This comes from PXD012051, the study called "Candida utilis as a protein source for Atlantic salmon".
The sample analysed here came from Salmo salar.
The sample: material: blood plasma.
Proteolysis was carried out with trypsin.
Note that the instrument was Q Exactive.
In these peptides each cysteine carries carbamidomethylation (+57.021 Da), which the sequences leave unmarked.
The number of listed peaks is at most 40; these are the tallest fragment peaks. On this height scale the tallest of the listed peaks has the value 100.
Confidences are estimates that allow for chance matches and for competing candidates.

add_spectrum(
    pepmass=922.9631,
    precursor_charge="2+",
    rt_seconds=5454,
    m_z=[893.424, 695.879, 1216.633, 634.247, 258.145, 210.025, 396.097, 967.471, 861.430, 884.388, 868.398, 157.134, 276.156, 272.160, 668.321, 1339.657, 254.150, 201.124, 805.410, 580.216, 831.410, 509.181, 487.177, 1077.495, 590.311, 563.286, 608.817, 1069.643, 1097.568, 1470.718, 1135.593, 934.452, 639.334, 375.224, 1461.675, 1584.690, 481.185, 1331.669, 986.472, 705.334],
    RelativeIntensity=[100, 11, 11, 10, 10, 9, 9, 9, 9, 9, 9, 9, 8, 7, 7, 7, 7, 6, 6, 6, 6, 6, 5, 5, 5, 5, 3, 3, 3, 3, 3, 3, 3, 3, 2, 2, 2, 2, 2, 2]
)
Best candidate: ALSLEDGPKELEGMVEK 0.90
Error: -6.5 ppm
Explained intensity: 28%
Bond coverage: 9 of 16
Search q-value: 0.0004
Species: Salmo salar
Measured neutral mass: 1843.912 Da
Stretches of unproven order: A1-S3, L4-E5, G7-K9, L11-E12, E16-K17
Fragment ions: 1216.633 y11, 258.145 y2-H2O, 157.134 a2, 276.156 y2, 272.160 b3, 668.321 b7-H2O, 1339.657 b13, 254.150 b3-H2O, 805.410 y7, 563.286 y5, 608.817 y11 2+, 1470.718 b14, 1135.593 b11-H2O, 934.452 y8, 375.224 y3, 1331.669 y12